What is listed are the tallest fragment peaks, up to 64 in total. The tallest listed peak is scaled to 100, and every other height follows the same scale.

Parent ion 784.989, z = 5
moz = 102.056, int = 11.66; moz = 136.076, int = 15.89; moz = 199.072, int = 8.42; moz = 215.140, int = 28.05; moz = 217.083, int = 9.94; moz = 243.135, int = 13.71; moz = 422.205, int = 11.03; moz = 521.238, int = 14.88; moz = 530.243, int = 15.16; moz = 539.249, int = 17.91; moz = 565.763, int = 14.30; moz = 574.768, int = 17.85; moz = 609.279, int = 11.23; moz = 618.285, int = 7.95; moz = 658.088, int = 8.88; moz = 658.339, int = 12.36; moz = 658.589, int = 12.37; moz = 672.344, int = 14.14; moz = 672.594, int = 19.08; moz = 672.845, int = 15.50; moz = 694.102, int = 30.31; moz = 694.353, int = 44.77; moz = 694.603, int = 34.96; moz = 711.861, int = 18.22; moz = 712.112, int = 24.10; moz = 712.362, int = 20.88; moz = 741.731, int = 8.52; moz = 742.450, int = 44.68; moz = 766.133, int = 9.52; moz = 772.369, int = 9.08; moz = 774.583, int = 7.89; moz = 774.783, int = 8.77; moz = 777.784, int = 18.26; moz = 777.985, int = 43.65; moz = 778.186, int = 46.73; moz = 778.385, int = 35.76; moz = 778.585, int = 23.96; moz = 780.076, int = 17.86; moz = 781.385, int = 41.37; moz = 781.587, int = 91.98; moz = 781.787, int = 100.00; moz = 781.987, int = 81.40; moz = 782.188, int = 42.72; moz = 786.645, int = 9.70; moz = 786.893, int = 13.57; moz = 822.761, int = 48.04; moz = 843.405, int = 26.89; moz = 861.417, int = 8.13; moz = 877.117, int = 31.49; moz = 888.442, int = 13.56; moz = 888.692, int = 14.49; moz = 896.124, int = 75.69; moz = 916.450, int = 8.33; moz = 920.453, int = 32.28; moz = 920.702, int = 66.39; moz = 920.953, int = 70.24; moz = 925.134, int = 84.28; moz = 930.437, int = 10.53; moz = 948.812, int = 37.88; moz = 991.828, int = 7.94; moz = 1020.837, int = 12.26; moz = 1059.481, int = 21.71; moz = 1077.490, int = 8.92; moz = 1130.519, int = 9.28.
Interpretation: ELEDRFASEASGYQDNIARLEEEIRHLKDEMAR (90%)
PTMs: none
Precursor neutral mass: 3919.909 Da
Peak assignments: 102.056 a1+ | 136.076 imm. Y | 199.072 int. SE-H2O | 215.140 a2+ | 217.083 int. SE | 243.135 b2+ | 422.205 b7-H2O++ | 530.243 b9-H2O++ | 539.249 b9++ | 565.763 b10-H2O++ | 574.768 b10++ | 609.279 b11-H2O++ | 618.285 b11++ | 741.731 y18+++ | 772.369 b6-H2O+ | 780.076 y19+++ | 781.385 precursor-H2O^5 | 781.587 precursor-NH3^5 | 781.787 precursor-NH3^5 isotope | 781.987 precursor-NH3^5 2nd isotope | 782.188 precursor-NH3^5 3rd isotope | 822.761 y20+++ | 843.405 b7-H2O+ | 861.417 b7+ | 877.117 y21+++ | 896.124 y22+++ | 925.134 y23+++ | 930.437 b8-H2O+ | 948.812 y24+++ | 991.828 y25+++ | 1020.837 y26+++ | 1059.481 b9-H2O+ | 1077.490 b9+ | 1130.519 b10-H2O+

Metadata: Sample source (organism): Homo sapiens. Experimental condition: clinical group: histologically normal; time: fetal; material: ovary; extract: basic reversed-phase peptide fractionation; method: basic reversed-phase fractionation, LTQ Orbitrap Velos; fraction: 22. The enzyme used for digestion was trypsin. Tandem mass spectra were obtained by HCD.